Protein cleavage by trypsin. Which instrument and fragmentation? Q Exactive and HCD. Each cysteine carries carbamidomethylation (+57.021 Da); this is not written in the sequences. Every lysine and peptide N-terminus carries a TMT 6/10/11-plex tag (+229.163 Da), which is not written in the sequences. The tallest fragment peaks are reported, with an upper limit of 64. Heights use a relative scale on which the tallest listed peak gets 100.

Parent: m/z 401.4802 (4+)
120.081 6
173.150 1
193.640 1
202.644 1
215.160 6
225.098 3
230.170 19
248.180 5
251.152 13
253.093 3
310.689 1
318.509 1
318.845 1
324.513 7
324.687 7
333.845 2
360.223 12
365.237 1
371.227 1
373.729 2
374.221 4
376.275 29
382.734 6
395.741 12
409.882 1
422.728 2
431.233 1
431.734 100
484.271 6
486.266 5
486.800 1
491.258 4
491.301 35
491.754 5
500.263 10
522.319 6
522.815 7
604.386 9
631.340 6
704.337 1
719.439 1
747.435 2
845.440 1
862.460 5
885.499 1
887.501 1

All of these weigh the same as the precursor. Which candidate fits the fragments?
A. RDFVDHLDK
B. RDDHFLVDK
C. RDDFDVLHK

A

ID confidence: 99%
Matched peaks: 431.73: b5^2, 491.30: y2, 376.28: y1, 230.17: tag ion, 251.15: b2^2, 500.26: b6^2, 604.39: y3, 324.69: b3^2, 120.08: imm. F, 484.27: b2-NH3, 631.34: b3-NH3, 862.46: b5, 491.75: b6-NH3^2, 374.22: b4^2, 491.26: b6-H2O^2, 253.09: internal DH, 225.10: internal DH-CO, 422.73: b5-H2O^2, 333.85: b6^3, 747.44: b4, 193.64: b1^2, 409.88: b8^3, 371.23: y4^2, 719.44: a4, 845.44: b5-NH3